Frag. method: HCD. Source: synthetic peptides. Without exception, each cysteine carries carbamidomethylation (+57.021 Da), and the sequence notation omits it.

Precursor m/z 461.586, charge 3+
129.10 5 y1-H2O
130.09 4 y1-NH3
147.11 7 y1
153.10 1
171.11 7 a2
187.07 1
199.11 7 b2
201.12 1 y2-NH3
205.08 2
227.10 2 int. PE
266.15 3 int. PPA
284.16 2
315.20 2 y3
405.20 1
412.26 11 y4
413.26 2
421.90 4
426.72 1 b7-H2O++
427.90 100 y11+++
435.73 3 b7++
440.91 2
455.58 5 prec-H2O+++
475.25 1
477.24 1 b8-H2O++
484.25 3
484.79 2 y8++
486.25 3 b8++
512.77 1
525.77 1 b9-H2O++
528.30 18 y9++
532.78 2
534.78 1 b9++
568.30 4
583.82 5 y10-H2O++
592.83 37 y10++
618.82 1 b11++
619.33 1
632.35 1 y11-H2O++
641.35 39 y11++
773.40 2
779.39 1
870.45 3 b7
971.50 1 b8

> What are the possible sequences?
TPESWRLTPPAK
Estimated confidence: almost certain